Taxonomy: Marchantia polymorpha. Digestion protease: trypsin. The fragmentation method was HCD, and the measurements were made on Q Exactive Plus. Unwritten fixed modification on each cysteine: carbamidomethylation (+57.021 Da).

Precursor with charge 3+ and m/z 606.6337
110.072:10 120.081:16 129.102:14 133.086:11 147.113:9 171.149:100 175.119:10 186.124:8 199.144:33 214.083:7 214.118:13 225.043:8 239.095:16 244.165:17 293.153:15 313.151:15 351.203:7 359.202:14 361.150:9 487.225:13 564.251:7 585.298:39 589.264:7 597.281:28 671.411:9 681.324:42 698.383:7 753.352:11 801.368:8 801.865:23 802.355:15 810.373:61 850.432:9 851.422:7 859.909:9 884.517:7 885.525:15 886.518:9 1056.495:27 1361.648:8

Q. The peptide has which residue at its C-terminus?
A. Arginine, symbol R.

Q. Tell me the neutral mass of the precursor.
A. 1816.879 Da, the result of (m/z minus 1.00728) times 3.

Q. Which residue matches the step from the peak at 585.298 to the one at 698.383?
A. Between the peaks lies a gap of 113.085, matching leucine or isoleucine (L/I), for which the residue mass is 113.084.

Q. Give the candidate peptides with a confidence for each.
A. {"VVNGSPAHGGDELPESPR": "confident, 99%"}

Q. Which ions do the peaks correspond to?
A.
- 171.149: a2
- 810.373: y16++
- 681.324: y13++
- 585.298: y5
- 199.144: b2
- 597.281: y11++
- 1056.495: y10
- 801.865: y16-NH3++
- 313.151: GSPA internal
- 293.153: y5++
- 359.202: y3
- 487.225: b11-H2O++
- 214.118: VN internal
- 753.352: y15++
- 110.072: immonium H
- 175.119: y1
- 859.909: y17++
- 801.368: y16-H2O++
- 1361.648: y13
- 186.124: VN-CO internal
- 698.383: y6